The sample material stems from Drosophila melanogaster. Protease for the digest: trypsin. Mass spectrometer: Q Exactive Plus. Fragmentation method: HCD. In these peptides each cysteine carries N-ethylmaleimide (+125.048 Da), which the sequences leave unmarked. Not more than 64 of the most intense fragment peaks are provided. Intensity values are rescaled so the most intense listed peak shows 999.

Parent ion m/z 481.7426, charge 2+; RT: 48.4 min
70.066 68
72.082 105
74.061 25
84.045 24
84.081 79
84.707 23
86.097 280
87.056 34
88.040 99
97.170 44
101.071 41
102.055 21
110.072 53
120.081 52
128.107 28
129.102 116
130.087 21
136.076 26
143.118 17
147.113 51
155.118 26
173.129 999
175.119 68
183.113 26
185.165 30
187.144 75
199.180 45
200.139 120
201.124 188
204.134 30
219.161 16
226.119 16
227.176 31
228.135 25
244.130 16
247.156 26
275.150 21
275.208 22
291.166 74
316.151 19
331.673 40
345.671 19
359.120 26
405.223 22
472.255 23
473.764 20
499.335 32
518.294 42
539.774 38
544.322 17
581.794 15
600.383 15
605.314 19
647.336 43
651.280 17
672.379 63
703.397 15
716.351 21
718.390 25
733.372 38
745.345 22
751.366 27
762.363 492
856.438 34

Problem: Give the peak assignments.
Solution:
m/z 84.045: immonium E-H2O
m/z 84.081: immonium K-NH3
m/z 86.097: immonium L/I
m/z 87.056: immonium N
m/z 88.040: immonium D
m/z 102.055: immonium E
m/z 129.102: y1-H2O
m/z 130.087: y1-NH3
m/z 147.113: y1
m/z 173.129: a2
m/z 183.113: b2-H2O
m/z 200.139: int(NL-CO)
m/z 201.124: b2
m/z 204.134: y2
m/z 228.135: int(NL)
m/z 291.166: y3
m/z 316.151: b3
m/z 359.120: int(DEN)
m/z 518.294: y5
m/z 647.336: y6
m/z 762.363: y7

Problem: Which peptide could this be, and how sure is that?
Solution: SIDENLSGK (almost certain)

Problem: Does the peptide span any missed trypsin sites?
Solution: No site was missed.